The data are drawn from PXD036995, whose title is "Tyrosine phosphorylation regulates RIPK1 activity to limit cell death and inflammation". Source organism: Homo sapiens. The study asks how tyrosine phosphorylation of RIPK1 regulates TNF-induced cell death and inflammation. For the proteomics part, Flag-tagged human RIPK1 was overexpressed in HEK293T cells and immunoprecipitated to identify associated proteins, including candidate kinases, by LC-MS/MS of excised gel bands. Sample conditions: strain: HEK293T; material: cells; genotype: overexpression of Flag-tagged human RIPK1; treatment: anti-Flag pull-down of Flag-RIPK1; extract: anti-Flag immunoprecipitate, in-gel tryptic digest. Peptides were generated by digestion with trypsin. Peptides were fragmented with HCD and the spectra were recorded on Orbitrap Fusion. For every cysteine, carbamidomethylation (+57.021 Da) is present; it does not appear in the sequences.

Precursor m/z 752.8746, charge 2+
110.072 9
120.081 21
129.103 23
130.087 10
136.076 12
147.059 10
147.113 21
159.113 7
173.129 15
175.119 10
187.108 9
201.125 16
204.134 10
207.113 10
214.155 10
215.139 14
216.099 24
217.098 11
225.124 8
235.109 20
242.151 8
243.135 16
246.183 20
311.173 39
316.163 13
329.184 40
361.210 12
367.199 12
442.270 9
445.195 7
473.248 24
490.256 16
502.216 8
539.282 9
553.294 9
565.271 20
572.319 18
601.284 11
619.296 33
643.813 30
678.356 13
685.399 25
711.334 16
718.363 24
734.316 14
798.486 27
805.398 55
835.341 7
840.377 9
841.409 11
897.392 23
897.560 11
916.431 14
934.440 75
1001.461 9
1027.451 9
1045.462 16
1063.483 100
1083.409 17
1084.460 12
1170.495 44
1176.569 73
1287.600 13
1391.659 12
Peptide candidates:
1. LSQLEESVEEDVK | 99%
Modified residues: none
Elemental formula: C63H105N15O27
Calculated mass: 1503.7304 Da
Error: +2.8 ppm
Bonds covered: 12 of 12
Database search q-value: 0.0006
Source protein: Receptor-interacting serine/threonine-protein kinase 1 (RIPK1, Q13546)
Protein positions: 290-302
Taxon: Homo sapiens
Precursor neutral mass: 1503.735 Da
Identified fragments: 129.103 y1-H2O; 130.087 y1-NH3; 147.113 y1; 159.113 internal SV-CO; 173.129 a2; 187.108 internal SV; 201.125 b2; 214.155 internal QL-CO; 215.139 internal LE-CO; 216.099 internal SQ; 225.124 internal LE-H2O; 242.151 internal QL; 243.135 internal LE; 246.183 y2; 311.173 b3-H2O; 329.184 b3; 361.210 y3; 442.270 b4; 445.195 internal EESV; 490.256 y4; 601.284 y5-H2O; 619.296 y5; 643.813 y11-H2O(2+); 718.363 y6; 805.398 y7; 916.431 y8-H2O; 934.440 y8; 1045.462 y9-H2O; 1063.483 y9; 1176.569 y10; 1287.600 y11-NH3; 1391.659 y12